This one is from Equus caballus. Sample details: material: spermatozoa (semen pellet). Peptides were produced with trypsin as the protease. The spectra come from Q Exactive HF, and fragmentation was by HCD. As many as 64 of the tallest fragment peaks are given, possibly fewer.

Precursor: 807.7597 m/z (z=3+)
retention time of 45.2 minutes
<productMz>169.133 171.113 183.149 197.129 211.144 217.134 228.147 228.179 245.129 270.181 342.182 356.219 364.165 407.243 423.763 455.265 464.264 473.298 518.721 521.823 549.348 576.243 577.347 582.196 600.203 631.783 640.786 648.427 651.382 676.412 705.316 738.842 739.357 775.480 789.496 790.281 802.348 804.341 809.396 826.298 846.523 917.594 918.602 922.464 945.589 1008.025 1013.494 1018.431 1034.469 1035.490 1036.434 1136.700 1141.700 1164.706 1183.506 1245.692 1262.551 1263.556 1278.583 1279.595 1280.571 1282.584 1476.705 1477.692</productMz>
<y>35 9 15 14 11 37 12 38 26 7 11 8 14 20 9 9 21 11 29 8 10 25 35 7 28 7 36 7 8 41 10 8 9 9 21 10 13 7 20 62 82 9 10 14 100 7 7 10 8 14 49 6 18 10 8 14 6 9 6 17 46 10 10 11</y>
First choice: AVVHGIVLGVPVPFPIPEPDGC[Carbamidomethyl]K plus an aluminium ion in place of three protons (+23.958 Da), site not determined
Confidence: highly likely, 90%
Protein match: NPC intracellular cholesterol transporter 2 (NPC2, F7CIW5)
Protein positions: 72-94
Labelled peaks: 169.133 is internal VP-CO; 171.113 is b2; 183.149 is internal PI-CO; 197.129 is internal VP; 211.144 is internal PI; 217.134 is internal PF-CO; 245.129 is internal PF; 270.181 is b3; 342.182 is internal PFP; 364.165 is y3; 407.243 is b4; 423.763 is b9++; 455.265 is internal PFPI; 464.264 is b5; 473.298 is b10++; 518.721 is y9++; 521.823 is b11++; 549.348 is a6; 577.347 is b6; 582.196 is y5-H2O; 600.203 is y5; 631.783 is y11-H2O++; 640.786 is y11++; 676.412 is b7; 738.842 is y13++; 789.496 is b8; 826.298 is y7; 846.523 is b9; 917.594 is a10; 918.602 is a10 13C; 945.589 is b10; 1008.025 is y19++; 1018.431 is y9-H2O; 1036.434 is y9; 1141.700 is b12; 1183.506 is y10; 1262.551 is y11-H2O; 1263.556 is y11-H2O 13C